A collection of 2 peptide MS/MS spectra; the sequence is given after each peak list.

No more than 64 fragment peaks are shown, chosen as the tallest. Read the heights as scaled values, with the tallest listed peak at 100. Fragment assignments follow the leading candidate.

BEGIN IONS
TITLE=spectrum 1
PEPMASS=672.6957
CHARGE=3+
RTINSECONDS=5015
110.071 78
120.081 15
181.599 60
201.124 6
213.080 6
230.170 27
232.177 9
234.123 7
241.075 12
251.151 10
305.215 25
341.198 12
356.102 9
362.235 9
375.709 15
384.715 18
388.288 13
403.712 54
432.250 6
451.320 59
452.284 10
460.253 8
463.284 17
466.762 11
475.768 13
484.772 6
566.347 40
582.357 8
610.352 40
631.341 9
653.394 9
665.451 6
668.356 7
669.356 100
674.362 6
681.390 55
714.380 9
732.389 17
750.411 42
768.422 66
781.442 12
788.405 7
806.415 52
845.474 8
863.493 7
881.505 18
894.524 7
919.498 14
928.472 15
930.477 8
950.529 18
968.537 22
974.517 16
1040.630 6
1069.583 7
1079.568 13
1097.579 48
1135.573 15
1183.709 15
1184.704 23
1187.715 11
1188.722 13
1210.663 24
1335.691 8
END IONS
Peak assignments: 451.320 y1, 566.347 y2, 669.356 y3, 806.415 y4, 403.712 y4^2, 919.498 y5, 460.253 y5^2, 1135.573 y7, 1335.691 y9, 362.235 b1, 463.284 b2, 610.352 b3, 681.390 b4, 768.422 b5, 881.505 b6, 968.537 b7, 1097.579 b8, 1210.663 b9, 674.362 b10^2, 788.405 y4-H2O, 750.411 b5-H2O, 863.493 b6-H2O, 950.529 b7-H2O, 1079.568 b8-H2O, 582.357 a3, 653.394 a4, 1069.583 a8, 201.124 int(SL), 213.080 int(HC-CO), 241.075 int(HC), 251.151 int(LH), 356.102 int(HCD), 110.071 imm H, 120.081 imm F, 305.215 whole tag
ID: (tmtpro)-GTFASLSELHCDK(tmtpro) [99%]
Explained intensity: 71%; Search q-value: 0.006

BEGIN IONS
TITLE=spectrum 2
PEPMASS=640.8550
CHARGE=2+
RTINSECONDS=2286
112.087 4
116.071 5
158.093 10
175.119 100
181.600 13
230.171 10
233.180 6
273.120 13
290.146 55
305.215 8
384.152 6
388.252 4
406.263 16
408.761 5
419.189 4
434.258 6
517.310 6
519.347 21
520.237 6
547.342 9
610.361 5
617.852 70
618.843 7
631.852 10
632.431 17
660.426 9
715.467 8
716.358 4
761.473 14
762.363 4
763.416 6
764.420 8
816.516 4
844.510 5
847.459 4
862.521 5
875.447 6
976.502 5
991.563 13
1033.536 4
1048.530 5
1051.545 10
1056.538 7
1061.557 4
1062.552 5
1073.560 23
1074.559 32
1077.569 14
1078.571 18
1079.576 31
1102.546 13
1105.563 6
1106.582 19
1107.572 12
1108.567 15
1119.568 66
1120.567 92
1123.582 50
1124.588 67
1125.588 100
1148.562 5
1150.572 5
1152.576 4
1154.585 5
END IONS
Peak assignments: 175.119 y1, 290.146 y2, 419.189 y3, 520.237 y4, 762.363 y6, 875.447 y7, 406.263 b1, 519.347 b2, 632.431 b3, 761.473 b4, 862.521 b5, 991.563 b6, 1106.582 b7, 158.093 y1-NH3, 273.120 y2-NH3, 844.510 b5-H2O, 631.852 prec-H2O^2, 112.087 imm R-NH3, 305.215 whole tag, 1107.572 b7 13C, 1108.567 b7 13C2
ID: (tmtpro)-TILT(fo)TEDR [85%]
Explained intensity: 32%

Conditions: The analysed material came from Mus musculus. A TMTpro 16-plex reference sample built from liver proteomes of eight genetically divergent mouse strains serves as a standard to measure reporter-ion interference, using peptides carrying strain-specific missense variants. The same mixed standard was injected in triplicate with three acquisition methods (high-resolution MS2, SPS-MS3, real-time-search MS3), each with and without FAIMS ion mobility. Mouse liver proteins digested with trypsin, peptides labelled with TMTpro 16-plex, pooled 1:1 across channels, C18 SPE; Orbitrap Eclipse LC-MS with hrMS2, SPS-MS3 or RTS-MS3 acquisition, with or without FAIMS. Digest: trypsin. MS/MS on Orbitrap Eclipse, fragmentation by HCD.